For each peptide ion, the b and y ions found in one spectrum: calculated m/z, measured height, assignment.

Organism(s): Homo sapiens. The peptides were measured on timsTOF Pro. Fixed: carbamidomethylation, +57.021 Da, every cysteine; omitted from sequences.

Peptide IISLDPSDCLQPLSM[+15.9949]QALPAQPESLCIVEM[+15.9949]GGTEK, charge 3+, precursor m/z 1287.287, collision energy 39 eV
peak 542.318 46.3 = b5
peak 570.257 95.1 = y10^2+
peak 767.324 100.0 = y7
peak 931.437 89.0 = y17^2+
peak 987.979 85.4 = y18^2+
peak 1242.604 70.8 = b11
peak 1309.629 100.0 = y24^2+
peak 1373.658 72.0 = y25^2+

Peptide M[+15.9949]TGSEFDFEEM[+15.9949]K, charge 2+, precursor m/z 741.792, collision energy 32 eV
peak 249.090 48.0 = b2
peak 294.148 52.0 = y2
peak 306.112 100.0 = b3
peak 393.144 54.4 = b4
peak 423.191 33.6 = y3
peak 522.186 37.6 = b5
peak 552.233 53.6 = y4
peak 669.255 30.4 = b6
peak 699.302 53.6 = y5
peak 784.282 99.2 = b7
peak 814.329 92.8 = y6
peak 961.397 59.2 = y7
peak 1090.440 43.2 = y8
peak 1234.493 45.6 = y10

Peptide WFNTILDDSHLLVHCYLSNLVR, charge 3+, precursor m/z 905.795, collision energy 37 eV
peak 334.155 64.8 = b2
peak 448.198 68.0 = b3
peak 549.246 75.2 = b4
peak 588.346 48.0 = y5
peak 662.330 49.6 = b5
peak 701.430 64.8 = y6
peak 775.414 42.4 = b6
peak 846.431 48.0 = b14^2+
peak 855.959 7.2 = y14^2+
peak 864.494 46.4 = y7
peak 913.473 46.4 = y15^2+
peak 970.986 100.0 = y16^2+
peak 1005.468 78.4 = b8
peak 1024.524 16.0 = y8
peak 1027.528 58.4 = y17^2+
peak 1084.070 94.4 = y18^2+
peak 1108.036 52.0 = b18^2+
peak 1134.594 74.4 = y19^2+
peak 1161.583 15.2 = y9
peak 1191.615 51.2 = y20^2+
peak 1260.652 20.0 = y10
peak 1265.150 76.0 = y21^2+
peak 1271.133 33.6 = b21^2+
peak 1373.736 38.4 = y11

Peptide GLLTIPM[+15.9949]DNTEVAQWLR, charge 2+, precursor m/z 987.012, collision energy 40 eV
peak 284.197 64.6 = b3
peak 385.245 60.9 = b4
peak 474.282 64.6 = y3
peak 498.329 100.0 = b5
peak 602.341 65.8 = y4
peak 673.378 41.6 = y5
peak 742.417 12.4 = b7
peak 901.489 31.7 = y7
peak 1002.537 34.8 = y8
peak 1116.580 44.1 = y9
peak 1475.695 26.1 = y12
peak 1588.779 5.6 = y13

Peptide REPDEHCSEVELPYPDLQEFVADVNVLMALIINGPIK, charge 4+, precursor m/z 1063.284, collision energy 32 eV
peak 357.250 62.5 = y3
peak 414.271 73.5 = y4
peak 528.314 33.1 = y5
peak 535.326 99.3 = y10^2+
peak 591.868 62.5 = y11^2+
peak 641.398 53.7 = y6
peak 641.402 100.0 = y12^2+
peak 754.482 71.3 = y7
peak 867.566 34.6 = y8
peak 919.904 83.1 = b15^2+
peak 938.603 22.8 = y9
peak 1069.644 44.8 = y10

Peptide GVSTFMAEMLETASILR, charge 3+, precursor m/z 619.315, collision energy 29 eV
peak 288.203 63.9 = y2
peak 401.287 88.9 = y3
peak 488.319 86.1 = y4
peak 492.245 63.2 = b5
peak 517.289 100.0 = y9^2+
peak 559.356 40.3 = y5
peak 660.404 54.2 = y6
peak 789.446 82.6 = y7
peak 823.365 54.9 = b8
peak 902.531 53.5 = y8
peak 954.406 39.6 = b9
peak 1162.614 48.6 = y10
peak 1233.651 24.3 = y11

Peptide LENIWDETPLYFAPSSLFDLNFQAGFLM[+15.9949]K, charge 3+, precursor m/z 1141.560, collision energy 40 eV
peak 243.134 41.7 = b2
peak 294.148 100.0 = y2
peak 357.177 77.0 = b3
peak 407.232 71.7 = y3
peak 470.261 35.3 = b4
peak 479.247 39.0 = y8^2+
peak 536.268 42.2 = y9^2+
peak 554.301 86.1 = y4
peak 611.322 95.2 = y5
peak 656.340 28.9 = b5
peak 682.359 27.3 = y6
peak 723.858 79.2 = y12^2+
peak 771.367 44.9 = b6
peak 810.418 26.7 = y7
peak 900.410 32.6 = b7
peak 915.958 29.4 = y16^2+
peak 951.477 42.2 = y17^2+
peak 957.486 52.4 = y8
peak 1001.457 20.8 = b8
peak 1025.011 49.2 = y18^2+
peak 1071.529 27.8 = y9
peak 1106.543 44.9 = y19^2+
peak 1211.594 25.7 = b10
peak 1299.640 20.3 = y11
peak 1374.658 7.0 = b11
peak 1592.763 18.7 = b13